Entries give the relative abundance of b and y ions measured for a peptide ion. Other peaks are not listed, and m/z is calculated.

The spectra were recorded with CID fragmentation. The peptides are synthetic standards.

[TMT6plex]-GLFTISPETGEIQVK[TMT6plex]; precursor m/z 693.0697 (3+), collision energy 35
376.276 ... 100 y1
603.403 ... 57 y3
475.344 ... 45 y2
658.867 ... 45 y10++
761.476 ... 34 b5
848.508 ... 34 b6
615.351 ... 33 y9++
715.409 ... 12 y11++
716.487 ... 12 y4
1229.694 ... 12 y9
566.824 ... 11 y8++
547.344 ... 8 b3
648.392 ... 8 b4
1232.672 ... 8 b10
358.747 ... 7 y4++
502.303 ... 7 y7++
845.529 ... 7 y5
1361.715 ... 7 b11
400.276 ... 5 b2
902.551 ... 5 y6
1074.603 ... 5 b8
896.009 ... 3 y14++
945.561 ... 3 b7
1175.651 ... 3 b9
302.205 ... 2 y3++
451.779 ... 2 y6++
765.932 ... 2 y12++
839.467 ... 2 y13++
1132.641 ... 1 y8

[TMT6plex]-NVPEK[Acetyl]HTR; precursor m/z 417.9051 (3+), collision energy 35
292.169 ... 100 y4++
443.282 ... 84 b2
405.217 ... 60 y6++
413.226 ... 47 y3
669.377 ... 41 b4
276.167 ... 31 y2
583.331 ... 26 y4
344.213 ... 22 b1
175.119 ... 21 y1
488.774 ... 18 b6++
539.298 ... 18 b7++
207.116 ... 16 y3++
839.482 ... 12 b5
454.751 ... 10 y7++
540.334 ... 10 b3
712.374 ... 10 y5
809.426 ... 5 y6
356.690 ... 4 y5++

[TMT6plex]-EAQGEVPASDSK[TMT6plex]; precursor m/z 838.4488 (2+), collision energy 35
463.308 ... 100 y2
744.373 ... 92 b5
1213.590 ... 60 b10
932.525 ... 24 y7
558.308 ... 22 b3
833.457 ... 19 y6
843.441 ... 19 b6
1118.589 ... 19 y9
665.367 ... 13 y4
430.250 ... 12 b2
359.213 ... 11 b1
1317.685 ... 11 y11
615.330 ... 10 b4
578.335 ... 9 y3
1011.531 ... 7 b8
1246.648 ... 7 y10
376.276 ... 6 y1
736.404 ... 5 y5
1098.563 ... 4 b9
1300.622 ... 4 b11
1061.568 ... 3 y8
559.798 ... 2 y9++
940.494 ... 2 b7
531.287 ... 1 y8++

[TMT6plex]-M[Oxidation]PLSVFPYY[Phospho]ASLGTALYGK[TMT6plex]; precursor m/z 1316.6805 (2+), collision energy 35
1712.850 ... 100 y13
1859.918 ... 63 y14
856.929 ... 59 y13++
709.445 ... 54 y4
920.511 ... 54 b6
938.551 ... 39 y7
773.443 ... 38 b5
1209.704 ... 23 y10
596.361 ... 21 y3
1051.635 ... 19 y8
1138.667 ... 19 y9
1128.581 ... 18 y18++
1694.810 ... 17 b12
433.297 ... 15 y2
780.482 ... 14 y5
881.529 ... 13 y6
587.342 ... 12 b3
1615.797 ... 12 y12
674.374 ... 11 b4
1180.627 ... 10 b8
377.206 ... 6 b1
1423.657 ... 5 b9
1452.734 ... 5 y11
930.463 ... 4 y14++
1080.055 ... 4 y17++
1494.694 ... 4 b10
1958.987 ... 4 y15
376.276 ... 2 y1
979.997 ... 2 y15++
1751.832 ... 2 b13
1923.917 ... 2 b15
474.258 ... 1 b2

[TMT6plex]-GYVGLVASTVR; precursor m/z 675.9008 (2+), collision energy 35
719.429 ... 100 b5
802.478 ... 83 y8
818.497 ... 64 b6
901.547 ... 58 y9
450.255 ... 57 b2
889.534 ... 53 b7
606.345 ... 45 b4
549.323 ... 42 b3
1064.610 ... 37 y10
632.373 ... 25 y6
287.192 ... 22 b1
1176.683 ... 22 b10
976.567 ... 21 b8
533.304 ... 20 y5
1077.614 ... 16 b9
451.277 ... 10 y9++
745.457 ... 10 y7
462.267 ... 8 y4
274.187 ... 6 y2
375.235 ... 2 y3
401.743 ... 2 y8++